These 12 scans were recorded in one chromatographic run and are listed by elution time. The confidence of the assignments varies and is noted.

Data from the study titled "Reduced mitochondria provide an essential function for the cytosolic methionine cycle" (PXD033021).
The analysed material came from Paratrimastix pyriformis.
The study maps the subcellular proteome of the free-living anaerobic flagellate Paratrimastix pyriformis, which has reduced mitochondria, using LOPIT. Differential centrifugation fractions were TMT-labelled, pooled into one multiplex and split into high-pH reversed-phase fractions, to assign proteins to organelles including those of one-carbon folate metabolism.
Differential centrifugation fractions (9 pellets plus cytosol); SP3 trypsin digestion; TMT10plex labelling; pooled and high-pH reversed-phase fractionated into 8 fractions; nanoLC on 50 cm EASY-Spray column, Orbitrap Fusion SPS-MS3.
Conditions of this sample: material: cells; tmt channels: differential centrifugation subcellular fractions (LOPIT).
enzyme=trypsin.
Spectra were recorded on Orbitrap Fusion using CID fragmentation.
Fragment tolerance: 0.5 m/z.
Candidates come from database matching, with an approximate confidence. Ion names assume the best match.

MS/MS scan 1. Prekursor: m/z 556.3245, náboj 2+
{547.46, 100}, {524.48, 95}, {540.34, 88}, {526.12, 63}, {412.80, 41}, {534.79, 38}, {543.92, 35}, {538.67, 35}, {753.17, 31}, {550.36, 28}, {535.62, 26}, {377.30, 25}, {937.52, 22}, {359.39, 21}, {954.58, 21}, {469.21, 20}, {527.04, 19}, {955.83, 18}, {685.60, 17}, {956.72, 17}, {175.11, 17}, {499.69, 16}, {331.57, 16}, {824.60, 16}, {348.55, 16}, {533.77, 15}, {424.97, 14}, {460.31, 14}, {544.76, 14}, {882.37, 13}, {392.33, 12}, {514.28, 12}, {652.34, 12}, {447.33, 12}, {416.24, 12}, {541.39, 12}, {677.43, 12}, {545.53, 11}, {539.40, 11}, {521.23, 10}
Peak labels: 175.11 (y(1) +R), 416.24 (y(4) +GAL), 652.34 (y(6) +VH), 460.31 (b(2) +(tmt)-ET), 824.60 (b(6)), 412.80 (b(6)^2), 937.52 (b(7) +L), 359.39 (y(3) or b(1)), 377.30 (y(7)^2 or b(5)^2), 753.17 (y(7) or b(5)), 547.46 (precursor-H2O^2)
Interpretation: (tmt)-ETVHGALR - toss-up

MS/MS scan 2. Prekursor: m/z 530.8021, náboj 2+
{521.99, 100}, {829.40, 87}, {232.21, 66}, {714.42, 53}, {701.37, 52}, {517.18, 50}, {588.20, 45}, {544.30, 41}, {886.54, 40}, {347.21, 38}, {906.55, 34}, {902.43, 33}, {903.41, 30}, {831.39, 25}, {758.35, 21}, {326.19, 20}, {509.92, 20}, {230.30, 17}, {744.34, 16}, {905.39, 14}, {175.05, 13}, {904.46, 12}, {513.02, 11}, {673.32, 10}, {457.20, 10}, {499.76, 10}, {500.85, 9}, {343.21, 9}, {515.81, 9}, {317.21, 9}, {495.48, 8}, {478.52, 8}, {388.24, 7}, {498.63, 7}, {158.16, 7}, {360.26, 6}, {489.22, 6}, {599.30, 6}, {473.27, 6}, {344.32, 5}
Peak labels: 175.05 (y(1) +R), 232.21 (y(2) +G), 360.26 (y(3) +Q), 473.27 (y(4) +L), 544.30 (y(5) +A), 517.18 (b(3) +(tmt)-EGT), 588.20 (b(4) +A), 701.37 (b(5) +L), 829.40 (b(6) +Q), 886.54 (b(7) +G), 158.16 (y(1)-NH3), 388.24 (a(2)), 489.22 (a(3)), 673.32 (a(5)), 521.99 (precursor-H2O^2)
Interpretation: (tmt)-EGTALQGR - likely

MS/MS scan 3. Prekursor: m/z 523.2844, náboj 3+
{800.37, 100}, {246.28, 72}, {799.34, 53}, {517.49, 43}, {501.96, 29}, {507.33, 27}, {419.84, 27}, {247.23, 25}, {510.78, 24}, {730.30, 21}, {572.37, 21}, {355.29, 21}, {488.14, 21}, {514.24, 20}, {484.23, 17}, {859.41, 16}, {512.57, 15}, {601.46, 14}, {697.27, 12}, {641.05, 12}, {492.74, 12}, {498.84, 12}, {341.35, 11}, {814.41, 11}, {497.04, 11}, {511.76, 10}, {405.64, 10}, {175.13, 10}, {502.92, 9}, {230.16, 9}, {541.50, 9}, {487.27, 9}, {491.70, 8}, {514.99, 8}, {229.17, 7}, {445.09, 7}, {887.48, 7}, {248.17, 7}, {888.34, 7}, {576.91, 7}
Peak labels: 175.13 (y(1) +R), 487.27 (y(4) +AQL), 601.46 (y(5) +N), 730.30 (y(6) +E), 859.41 (y(7) +E), 498.84 (y(8)^2 +H), 572.37 (b(4)), 355.29 (b(5)^2 +H), 419.84 (b(6)^2 +E), 484.23 (b(7)^2 +E), 541.50 (b(8)^2 +N), 576.91 (b(9)^2 +A), 641.05 (b(10)^2 +Q), 697.27 (b(11)^2 +L), 517.49 (precursor-H2O^3)
Interpretation: (tmt)-LAGTHEENAQLR - very likely
Monoisotopic mass: 1566.8317 Da
Backbone bonds with an ion: 8 of 11

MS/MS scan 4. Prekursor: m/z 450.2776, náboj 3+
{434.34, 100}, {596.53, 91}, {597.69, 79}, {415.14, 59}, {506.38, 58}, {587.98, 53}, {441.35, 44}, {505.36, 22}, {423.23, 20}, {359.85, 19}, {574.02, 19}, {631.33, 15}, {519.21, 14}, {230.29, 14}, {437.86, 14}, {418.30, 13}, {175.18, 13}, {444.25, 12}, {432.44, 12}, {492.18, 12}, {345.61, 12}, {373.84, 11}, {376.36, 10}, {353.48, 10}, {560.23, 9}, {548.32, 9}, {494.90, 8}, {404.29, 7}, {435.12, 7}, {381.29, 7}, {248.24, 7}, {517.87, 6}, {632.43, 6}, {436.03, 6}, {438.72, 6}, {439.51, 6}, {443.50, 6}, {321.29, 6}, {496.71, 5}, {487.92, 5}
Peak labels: nothing assigned
Interpretation: no peptide assigned

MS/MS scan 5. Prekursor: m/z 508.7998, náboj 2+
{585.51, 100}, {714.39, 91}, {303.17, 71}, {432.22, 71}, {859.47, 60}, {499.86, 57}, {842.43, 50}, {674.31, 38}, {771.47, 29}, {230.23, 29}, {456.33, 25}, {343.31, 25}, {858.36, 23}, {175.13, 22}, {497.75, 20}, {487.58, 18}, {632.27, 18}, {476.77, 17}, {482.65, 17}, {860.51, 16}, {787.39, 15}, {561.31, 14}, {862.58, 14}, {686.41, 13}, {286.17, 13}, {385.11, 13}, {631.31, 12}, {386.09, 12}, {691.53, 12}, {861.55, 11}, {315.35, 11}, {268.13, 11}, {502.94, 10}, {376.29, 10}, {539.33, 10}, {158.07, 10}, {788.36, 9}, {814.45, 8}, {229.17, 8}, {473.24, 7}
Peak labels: 175.13 (y(1) +R), 303.17 (y(3) +GA), 432.22 (y(4) +E), 561.31 (y(5) +E), 674.31 (y(6) +L), 343.31 (b(1) +(tmt)-L), 456.33 (b(2) +L), 585.51 (b(3) +E), 714.39 (b(4) +E), 771.47 (b(5) +G), 842.43 (b(6) +A), 158.07 (y(1)-NH3), 229.17 (y(2)-NH3), 286.17 (y(3)-NH3), 315.35 (a(1)), 686.41 (a(4)), 814.45 (a(6)), 499.86 (precursor-H2O^2)
Interpretation: (tmt)-LLEEGAR - very likely
Monoisotopic mass: 1015.5865 Da
Backbone bonds with an ion: 6 of 6

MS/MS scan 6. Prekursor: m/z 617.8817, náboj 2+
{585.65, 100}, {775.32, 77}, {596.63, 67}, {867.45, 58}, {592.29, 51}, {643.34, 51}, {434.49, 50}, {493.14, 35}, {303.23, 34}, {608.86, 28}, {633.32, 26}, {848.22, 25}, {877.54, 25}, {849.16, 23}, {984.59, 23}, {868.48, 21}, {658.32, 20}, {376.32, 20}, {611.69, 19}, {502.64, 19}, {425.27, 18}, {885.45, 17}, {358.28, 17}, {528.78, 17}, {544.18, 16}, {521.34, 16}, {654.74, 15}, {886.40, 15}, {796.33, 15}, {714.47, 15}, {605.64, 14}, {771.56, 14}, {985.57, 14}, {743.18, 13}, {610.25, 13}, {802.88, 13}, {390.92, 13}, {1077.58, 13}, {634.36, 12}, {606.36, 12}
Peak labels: 376.32 (y(1) +K(tmt)), 643.34 (y(4) +PAV), 714.47 (y(5) +A), 877.54 (y(6) +Y), 358.28 (b(1) +(tmt)-Q), 521.34 (b(2) +Y), 592.29 (b(3) +A), 608.86 (precursor-H2O^2)
Interpretation: (tmt)-QYAPAVK(tmt) - toss-up

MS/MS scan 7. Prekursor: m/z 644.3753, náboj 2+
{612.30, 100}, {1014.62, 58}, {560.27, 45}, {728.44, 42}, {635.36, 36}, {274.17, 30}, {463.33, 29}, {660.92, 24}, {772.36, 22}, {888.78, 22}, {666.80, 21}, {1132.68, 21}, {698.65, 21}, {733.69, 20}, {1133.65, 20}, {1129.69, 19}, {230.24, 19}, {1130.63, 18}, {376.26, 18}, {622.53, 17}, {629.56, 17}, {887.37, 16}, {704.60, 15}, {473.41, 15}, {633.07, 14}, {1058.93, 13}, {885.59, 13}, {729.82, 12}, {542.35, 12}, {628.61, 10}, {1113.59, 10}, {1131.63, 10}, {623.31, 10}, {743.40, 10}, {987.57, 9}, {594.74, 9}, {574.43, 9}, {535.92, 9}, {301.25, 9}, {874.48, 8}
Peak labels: 633.07 (y(5)), 874.48 (y(7) +QL), 987.57 (y(8) +L), 301.25 (b(1) +(tmt)-A), 542.35 (b(3) +LQ), 1113.59 (b(8)), 635.36 (precursor-H2O^2)
Interpretation: (tmt)-ALQLANC(cam)LR - likely

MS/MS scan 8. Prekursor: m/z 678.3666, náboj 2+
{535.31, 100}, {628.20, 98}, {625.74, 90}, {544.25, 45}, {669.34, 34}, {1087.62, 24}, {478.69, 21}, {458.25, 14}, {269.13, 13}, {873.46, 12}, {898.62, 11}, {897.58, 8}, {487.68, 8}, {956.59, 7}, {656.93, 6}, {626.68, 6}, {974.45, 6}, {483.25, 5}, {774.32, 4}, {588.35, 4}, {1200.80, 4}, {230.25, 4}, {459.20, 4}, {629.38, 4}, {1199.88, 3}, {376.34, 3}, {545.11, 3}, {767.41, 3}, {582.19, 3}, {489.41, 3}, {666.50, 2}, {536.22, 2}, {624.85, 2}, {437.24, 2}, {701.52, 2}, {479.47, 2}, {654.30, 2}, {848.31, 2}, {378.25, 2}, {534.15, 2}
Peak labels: 269.13 (y(2) +YS), 483.25 (y(4) +TI), 582.19 (y(5) +V), 774.32 (b(6)), 873.46 (b(7) +V), 974.45 (b(8) +T), 1087.62 (b(9) +I), 956.59 (b(8)-H2O), 669.34 (precursor-H2O^2)
Interpretation: (tmt)-GTGTEVVTIYS - very likely
Monoisotopic mass: 1354.7183 Da
Backbone bonds with an ion: 4 of 10

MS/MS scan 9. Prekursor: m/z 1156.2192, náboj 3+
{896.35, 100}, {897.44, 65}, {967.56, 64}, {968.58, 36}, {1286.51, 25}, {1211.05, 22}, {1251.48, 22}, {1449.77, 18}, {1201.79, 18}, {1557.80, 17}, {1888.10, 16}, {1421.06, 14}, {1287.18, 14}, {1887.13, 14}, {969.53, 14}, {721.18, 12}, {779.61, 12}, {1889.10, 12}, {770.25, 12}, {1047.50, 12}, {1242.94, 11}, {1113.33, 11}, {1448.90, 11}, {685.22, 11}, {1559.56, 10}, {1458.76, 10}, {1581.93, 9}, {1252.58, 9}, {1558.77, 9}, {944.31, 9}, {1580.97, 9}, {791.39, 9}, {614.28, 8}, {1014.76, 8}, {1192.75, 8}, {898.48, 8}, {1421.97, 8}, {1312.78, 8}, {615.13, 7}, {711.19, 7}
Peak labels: nothing assigned
Interpretation: no peptide assigned

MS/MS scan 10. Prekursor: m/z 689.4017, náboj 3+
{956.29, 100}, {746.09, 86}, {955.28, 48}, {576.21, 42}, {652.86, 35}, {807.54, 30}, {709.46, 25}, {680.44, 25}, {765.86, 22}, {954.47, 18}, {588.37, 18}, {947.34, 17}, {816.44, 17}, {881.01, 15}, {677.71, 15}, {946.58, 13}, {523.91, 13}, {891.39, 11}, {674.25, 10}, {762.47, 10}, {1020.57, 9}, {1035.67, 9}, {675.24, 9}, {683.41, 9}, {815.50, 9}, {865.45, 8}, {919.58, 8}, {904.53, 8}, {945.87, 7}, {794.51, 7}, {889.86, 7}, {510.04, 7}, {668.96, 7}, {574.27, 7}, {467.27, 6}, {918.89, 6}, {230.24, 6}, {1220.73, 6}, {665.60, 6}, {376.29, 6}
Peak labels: 762.47 (y(6)), 891.39 (y(7) +E), 1020.57 (y(8) +E), 746.09 (y(10)^2 +K(tmt)I), 576.21 (b(4)), 467.27 (b(5)^2 +K(tmt)), 523.91 (b(6)^2 +I), 588.37 (b(7)^2 +E), 652.86 (b(8)^2 +E), 709.46 (b(9)^2 +I), 765.86 (b(10)^2 +L), 816.44 (b(11)^2 +T), 889.86 (b(12)^2 +F), 946.58 (b(13)^2 +L), 794.51 (y(11)-H2O^2), 807.54 (b(11)-H2O^2), 881.01 (b(12)-H2O^2), 683.41 (precursor-H2O^3)
Interpretation: (tmt)-GSSDK(tmt)IEEILTFLR - near certain
Monoisotopic mass: 2065.1825 Da
Backbone bonds with an ion: 10 of 13

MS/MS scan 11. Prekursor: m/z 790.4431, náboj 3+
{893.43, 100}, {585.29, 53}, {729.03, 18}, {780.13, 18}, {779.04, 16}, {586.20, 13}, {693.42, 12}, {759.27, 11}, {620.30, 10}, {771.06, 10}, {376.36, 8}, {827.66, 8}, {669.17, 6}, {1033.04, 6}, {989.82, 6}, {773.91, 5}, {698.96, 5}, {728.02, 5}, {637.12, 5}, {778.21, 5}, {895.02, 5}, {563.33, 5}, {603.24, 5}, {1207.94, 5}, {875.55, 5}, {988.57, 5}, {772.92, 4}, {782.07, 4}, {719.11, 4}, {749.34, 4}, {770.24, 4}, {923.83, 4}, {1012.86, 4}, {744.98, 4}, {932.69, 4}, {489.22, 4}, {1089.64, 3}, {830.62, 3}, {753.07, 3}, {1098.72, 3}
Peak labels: 585.29 (y(5)), 744.98 (y(13)^2), 637.12 (b(10)^2), 693.42 (b(11)^2 +L), 729.03 (b(12)^2 +A), 893.43 (b(15)^2 +TNL), 827.66 (b(14)-H2O^2), 932.69 (b(16)-H2O^2), 586.20 (y(5) iso1)
Interpretation: (tmt)-GLAVVPDMLFLATNLPPESR - toss-up

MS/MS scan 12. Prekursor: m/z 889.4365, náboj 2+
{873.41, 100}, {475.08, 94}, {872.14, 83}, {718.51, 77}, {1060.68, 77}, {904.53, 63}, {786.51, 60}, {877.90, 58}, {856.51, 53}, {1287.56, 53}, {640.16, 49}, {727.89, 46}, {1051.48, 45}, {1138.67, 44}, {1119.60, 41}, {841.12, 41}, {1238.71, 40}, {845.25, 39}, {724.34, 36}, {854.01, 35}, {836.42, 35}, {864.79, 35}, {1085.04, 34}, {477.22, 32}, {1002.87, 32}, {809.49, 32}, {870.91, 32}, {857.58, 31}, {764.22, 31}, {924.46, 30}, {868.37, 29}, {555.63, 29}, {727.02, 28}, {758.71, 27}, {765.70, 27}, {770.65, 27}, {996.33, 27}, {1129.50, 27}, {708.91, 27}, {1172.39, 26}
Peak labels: 718.51 (y(4)), 904.53 (y(5) +W), 1051.48 (y(6) +F), 1138.67 (y(7) +S), 640.16 (b(5)), 727.02 (b(6) +S), 1287.56 (b(10)), 758.71 (y(10)-H2O^2)
Interpretation: (ac)-SDTFFSFWNLDK(tmt) - likely